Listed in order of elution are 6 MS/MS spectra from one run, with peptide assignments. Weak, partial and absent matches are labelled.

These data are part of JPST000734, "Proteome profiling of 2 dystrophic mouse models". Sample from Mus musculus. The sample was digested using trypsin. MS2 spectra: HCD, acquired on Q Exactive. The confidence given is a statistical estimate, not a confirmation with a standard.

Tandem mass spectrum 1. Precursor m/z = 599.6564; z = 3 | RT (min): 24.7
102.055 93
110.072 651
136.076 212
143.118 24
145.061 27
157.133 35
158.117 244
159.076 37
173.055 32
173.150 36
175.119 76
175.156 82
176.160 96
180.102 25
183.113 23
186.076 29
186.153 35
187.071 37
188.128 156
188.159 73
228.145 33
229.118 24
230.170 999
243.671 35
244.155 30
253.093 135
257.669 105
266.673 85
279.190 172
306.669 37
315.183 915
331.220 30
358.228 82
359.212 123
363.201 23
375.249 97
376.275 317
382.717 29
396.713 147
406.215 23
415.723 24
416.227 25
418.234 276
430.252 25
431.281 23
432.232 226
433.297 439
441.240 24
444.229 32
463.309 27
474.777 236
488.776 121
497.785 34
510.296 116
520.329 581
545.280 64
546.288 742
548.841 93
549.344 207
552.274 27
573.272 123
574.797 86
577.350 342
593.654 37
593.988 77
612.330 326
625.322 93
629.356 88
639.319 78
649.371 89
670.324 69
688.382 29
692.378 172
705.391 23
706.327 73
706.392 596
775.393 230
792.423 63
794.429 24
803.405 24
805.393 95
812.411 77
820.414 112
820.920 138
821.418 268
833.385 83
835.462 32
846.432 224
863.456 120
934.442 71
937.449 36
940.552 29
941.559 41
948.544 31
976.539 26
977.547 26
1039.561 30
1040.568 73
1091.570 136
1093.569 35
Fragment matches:
- 102.055: imm E
- 136.076: imm Y
- 145.061: internal SG
- 159.076: internal GE-CO
- 173.055: internal DG
- 187.071: internal GE
- 229.118: internal LD
- 230.170: whole tag
- 257.669: b2++
- 306.669: b3-NH3++
- 315.183: b3++
- 358.228: b1+
- 376.275: y1+
- 396.713: b4++
- 432.232: b5++
- 433.297: y2+
- 488.776: b6++
- 520.329: y3+
- 546.288: b7++
- 574.797: b8++
- 593.654: parent-H2O+++
- 593.988: parent-H2O+++ iso1
- 612.330: b3-NH3+
- 629.356: b3+
- 639.319: b9++
- 649.371: y4+
- 688.382: y5-H2O+
- 706.392: y5+
- 775.393: b4-NH3+
- 792.423: b4+
- 803.405: y6-H2O+
- 821.418: y6+
- 835.462: a5+
- 846.432: b5-NH3+
- 863.456: b5+
- 948.544: a6+
- 976.539: b6+
- 977.547: b6+ iso1
- 1091.570: b7+
ID: [+229.1629]-QRDYALDGESGK[+229.1629] - firm, 99%
PTMs: a TMT 6/10/11-plex tag on the N-terminus and a TMT 6/10/11-plex tag on K12; Protein match: Signal recognition particle subunit SRP68 (Srp68, Q8BMA6); Location: 360-371

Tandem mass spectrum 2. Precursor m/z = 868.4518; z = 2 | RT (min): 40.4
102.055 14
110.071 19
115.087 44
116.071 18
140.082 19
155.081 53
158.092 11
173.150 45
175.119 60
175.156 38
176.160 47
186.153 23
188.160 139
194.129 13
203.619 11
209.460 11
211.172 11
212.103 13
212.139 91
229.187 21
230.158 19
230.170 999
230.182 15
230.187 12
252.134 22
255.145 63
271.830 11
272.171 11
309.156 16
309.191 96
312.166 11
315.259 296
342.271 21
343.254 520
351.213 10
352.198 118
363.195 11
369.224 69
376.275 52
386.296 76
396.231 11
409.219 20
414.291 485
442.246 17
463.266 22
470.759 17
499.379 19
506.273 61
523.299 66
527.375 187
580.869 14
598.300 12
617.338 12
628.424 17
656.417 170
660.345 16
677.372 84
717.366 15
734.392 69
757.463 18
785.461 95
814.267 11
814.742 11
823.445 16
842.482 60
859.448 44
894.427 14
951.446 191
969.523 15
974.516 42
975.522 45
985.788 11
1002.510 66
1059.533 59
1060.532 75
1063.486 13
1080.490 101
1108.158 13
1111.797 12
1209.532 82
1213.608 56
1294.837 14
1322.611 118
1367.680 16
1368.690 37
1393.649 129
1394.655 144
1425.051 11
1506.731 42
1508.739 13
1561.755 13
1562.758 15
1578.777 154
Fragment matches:
- 102.055: imm E
- 155.081: internal GP
- 158.092: y1-NH3+
- 175.119: y1+
- 212.103: internal GPG
- 230.170: whole tag
- 252.134: internal PGP
- 255.145: y2-NH3+
- 272.171: y2+
- 309.156: internal GPGP
- 315.259: a1+
- 343.254: b1+
- 351.213: y3-H2O+
- 352.198: y3-NH3+
- 369.224: y3+
- 386.296: a2+
- 409.219: y4-NH3+
- 414.291: b2+
- 499.379: a3+
- 506.273: y5-NH3+
- 523.299: y5+
- 527.375: b3+
- 628.424: a4+
- 656.417: b4+
- 660.345: y7-NH3+
- 677.372: y7+
- 717.366: y8-NH3+
- 734.392: y8+
- 757.463: a5+
- 785.461: b5+
- 842.482: b6+
- 859.448: parent-H2O++
- 894.427: y9+
- 951.446: y10+
- 974.516: a7+
- 975.522: a7+ iso1
- 1002.510: b7+
- 1059.533: b8+
- 1060.532: b8+ iso1
- 1080.490: y11+
- 1209.532: y12+
- 1213.608: b10+
- 1322.611: y13+
- 1367.680: b12+
- 1393.649: y14+
- 1394.655: y14+ iso1
ID: [+229.1629]-LALEEGC[+57.0215]GPGPGPPR - firm, 99%
PTMs: a TMT 6/10/11-plex tag on the N-terminus and carbamidomethylation on C7; Protein match: E3 ubiquitin-protein ligase TRIM47 (Trim47, Q8C0E3); Location: 345-359

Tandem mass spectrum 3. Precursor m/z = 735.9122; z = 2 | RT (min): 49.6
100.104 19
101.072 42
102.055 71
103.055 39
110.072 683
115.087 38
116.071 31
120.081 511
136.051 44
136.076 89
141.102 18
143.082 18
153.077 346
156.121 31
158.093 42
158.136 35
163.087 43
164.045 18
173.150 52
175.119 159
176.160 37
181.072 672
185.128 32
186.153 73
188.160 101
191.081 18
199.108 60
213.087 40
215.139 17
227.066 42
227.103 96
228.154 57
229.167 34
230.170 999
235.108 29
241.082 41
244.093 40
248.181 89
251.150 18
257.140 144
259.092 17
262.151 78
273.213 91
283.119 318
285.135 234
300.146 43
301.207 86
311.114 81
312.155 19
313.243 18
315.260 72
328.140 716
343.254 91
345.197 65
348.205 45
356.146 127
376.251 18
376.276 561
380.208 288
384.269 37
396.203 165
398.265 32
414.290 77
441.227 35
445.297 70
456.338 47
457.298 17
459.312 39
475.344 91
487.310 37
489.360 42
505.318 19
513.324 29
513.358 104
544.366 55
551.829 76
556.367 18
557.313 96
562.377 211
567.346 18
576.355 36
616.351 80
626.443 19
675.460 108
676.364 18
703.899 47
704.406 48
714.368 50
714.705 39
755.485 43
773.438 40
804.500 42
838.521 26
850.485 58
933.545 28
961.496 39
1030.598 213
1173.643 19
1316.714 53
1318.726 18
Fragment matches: nothing assigned
ID: unidentified

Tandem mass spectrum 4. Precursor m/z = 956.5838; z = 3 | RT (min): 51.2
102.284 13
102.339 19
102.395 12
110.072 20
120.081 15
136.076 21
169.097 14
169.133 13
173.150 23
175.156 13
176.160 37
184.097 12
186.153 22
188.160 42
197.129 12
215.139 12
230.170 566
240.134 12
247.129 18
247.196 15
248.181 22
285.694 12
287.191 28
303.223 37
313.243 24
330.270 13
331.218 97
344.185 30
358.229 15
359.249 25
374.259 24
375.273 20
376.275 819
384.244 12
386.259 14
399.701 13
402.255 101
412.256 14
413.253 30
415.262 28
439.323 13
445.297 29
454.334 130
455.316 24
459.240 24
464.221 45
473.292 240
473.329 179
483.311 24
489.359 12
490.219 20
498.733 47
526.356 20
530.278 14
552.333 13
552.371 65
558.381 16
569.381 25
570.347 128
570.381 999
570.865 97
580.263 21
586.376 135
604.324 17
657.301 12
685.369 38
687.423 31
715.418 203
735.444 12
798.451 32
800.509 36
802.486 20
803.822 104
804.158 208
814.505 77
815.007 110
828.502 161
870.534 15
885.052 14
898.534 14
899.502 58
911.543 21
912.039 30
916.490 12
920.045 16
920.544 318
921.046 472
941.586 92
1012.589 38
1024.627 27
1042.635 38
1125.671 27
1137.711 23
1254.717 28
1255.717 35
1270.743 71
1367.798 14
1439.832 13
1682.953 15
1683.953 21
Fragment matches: nothing assigned
ID: no peptide assigned

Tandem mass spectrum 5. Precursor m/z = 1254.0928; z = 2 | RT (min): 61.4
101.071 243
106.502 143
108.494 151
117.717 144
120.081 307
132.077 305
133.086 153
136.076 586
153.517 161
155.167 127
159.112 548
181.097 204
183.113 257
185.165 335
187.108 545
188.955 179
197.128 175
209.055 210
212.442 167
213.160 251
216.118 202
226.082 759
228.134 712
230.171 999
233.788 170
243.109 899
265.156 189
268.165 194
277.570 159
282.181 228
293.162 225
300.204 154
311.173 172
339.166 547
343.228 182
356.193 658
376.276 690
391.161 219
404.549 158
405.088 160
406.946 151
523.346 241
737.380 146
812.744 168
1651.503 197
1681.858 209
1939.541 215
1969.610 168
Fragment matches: nothing assigned
ID: unidentified

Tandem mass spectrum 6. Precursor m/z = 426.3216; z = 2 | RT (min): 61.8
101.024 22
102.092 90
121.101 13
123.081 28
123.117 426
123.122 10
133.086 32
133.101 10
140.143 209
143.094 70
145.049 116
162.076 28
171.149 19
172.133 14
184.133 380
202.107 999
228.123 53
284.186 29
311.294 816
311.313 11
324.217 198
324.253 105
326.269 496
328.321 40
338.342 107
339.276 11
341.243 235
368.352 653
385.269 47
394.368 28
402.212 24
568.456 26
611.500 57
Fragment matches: nothing assigned
ID: unknown